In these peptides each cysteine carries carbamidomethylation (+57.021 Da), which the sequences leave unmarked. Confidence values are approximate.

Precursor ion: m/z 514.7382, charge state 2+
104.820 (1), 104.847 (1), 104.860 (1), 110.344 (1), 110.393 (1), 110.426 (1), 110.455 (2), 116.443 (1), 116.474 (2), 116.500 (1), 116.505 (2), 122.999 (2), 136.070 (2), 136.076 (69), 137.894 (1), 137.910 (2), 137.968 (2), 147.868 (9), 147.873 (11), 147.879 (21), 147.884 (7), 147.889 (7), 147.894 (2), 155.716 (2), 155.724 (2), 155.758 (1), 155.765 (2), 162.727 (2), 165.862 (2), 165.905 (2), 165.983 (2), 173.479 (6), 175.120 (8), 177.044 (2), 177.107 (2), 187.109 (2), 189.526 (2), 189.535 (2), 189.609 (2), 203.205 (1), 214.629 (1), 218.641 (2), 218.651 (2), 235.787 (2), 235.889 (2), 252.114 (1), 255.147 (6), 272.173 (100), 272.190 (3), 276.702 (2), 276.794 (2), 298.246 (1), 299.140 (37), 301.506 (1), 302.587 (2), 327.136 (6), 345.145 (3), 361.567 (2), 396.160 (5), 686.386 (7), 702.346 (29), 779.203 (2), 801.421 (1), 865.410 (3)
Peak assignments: 175.120 y1 +R | 272.173 y2 +P | 702.346 y6 | 865.410 y7 +Y | 327.136 b2 +YY | 255.147 y2-NH3 | 396.160 b3-H2O | 299.140 a2 | 187.109 internal SV | 136.076 imm(Y)
Shortlist: {"YYSVEDPR": "probable, 90%"}
Calculated mass: 1027.4611 Da; Cleavages seen: 4 of 7; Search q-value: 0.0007; Protein match: Threonine synthase (thrC, Q726E3); Residues: 297-304; Observed mass: 1027.462 Da

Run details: organism=Nitratidesulfovibrio vulgaris str. Hildenborough. Sample details: strain: Hildenborough DSM 644; material: whole cell pellet; treatment: no sulfamethoxazole; dose: 0 µM; medium: hydrogen, acetate, sulfate; time: day 31, late stationary phase; extract: tryptic digest of crude extract. The digesting enzyme was trypsin. Recorded with HCD fragmentation (instrument: Orbitrap Fusion).